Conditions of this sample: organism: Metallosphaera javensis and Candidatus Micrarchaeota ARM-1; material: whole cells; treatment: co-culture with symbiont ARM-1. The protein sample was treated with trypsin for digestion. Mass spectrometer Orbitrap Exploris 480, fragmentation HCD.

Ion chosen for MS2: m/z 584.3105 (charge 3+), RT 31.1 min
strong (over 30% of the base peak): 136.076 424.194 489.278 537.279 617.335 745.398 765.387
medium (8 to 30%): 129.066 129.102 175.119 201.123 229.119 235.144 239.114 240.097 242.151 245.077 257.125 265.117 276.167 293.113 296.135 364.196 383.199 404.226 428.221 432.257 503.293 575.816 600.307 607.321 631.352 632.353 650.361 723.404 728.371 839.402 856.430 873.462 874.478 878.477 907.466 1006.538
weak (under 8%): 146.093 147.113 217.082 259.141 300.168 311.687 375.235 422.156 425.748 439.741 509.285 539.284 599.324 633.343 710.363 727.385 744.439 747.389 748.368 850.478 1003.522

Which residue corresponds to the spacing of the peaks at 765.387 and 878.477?
gap=113.090; residue=leucine or isoleucine (L/I); residue mass=113.084

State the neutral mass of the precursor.
Multiplying (m/z − 1.00728) by 3 gives a neutral mass of 1749.910 Da.

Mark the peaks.
mz,ion
175.119,y1
201.123,int VT
229.119,int LD
242.151,int QI
257.125,int QQ
259.141,y2-17
276.167,y2
296.135,b3
300.168,y6-18(2+)
364.196,y7-18(2+)
375.235,y3
383.199,b7(2+)
424.194,b4
428.221,y8-18(2+)
432.257,y4
439.741,b8(2+)
489.278,y5
509.285,a5
537.279,b5
599.324,y6-18
600.307,y6-17
617.335,y6
632.353,b6-18
633.343,b6-17
650.361,b6
727.385,y7-18
728.371,y7-17
745.398,y7
747.389,b7-18
748.368,b7-17
765.387,b7
850.478,a8
856.430,y8-17
873.462,y8
878.477,b8
1006.538,b9

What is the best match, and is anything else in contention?
- TGHQILDIQQQGGVTR	99%
Another precursor seems to contribute: YEELQVTAGR (2+), giving b2 293.113, y4 404.226, b3 422.156, y5 503.293, y6 631.352, y7 744.439